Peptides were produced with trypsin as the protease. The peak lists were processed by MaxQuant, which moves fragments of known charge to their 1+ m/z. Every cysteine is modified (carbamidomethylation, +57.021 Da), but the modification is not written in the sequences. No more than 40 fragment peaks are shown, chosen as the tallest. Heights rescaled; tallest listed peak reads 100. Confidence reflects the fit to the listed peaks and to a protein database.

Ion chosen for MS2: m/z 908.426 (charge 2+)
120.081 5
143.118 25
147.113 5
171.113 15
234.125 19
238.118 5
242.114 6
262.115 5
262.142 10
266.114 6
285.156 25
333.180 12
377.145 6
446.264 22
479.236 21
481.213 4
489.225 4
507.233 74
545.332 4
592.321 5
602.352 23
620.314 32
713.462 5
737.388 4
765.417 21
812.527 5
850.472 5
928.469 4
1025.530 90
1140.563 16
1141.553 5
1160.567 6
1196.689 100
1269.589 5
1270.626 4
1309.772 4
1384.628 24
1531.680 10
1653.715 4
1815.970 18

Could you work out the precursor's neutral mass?
First m/z − 1.00728, then × 2: 1814.837 Da.

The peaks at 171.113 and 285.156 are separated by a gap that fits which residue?
The gap comes to 114.043. The residue that fits is asparagine (N), residue mass 114.043.

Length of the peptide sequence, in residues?
16 residues in total.

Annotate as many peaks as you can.
* 147.113 = y1 +K
* 262.142 = y2 +D
* 333.180 = y3 +A
* 446.264 = y4 +L
* 545.332 = y5 +V
* 602.352 = y6 +G
* 765.417 = y7 +Y
* 928.469 = y8 +Y
* 1025.530 = y9 +P
* 1140.563 = y10 +D
* 1269.589 = y11 +E
* 1384.628 = y12 +D
* 1531.680 = y13 +F
* 171.113 = b2 +AV
* 285.156 = b3 +N
* 143.118 = a2
* 377.145 = int. NFD
* 481.213 = int. PYYG
* 120.081 = imm. F

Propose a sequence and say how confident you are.
AVNFDEDPYYGVLADK, very high, 99%

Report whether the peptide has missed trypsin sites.
There are none.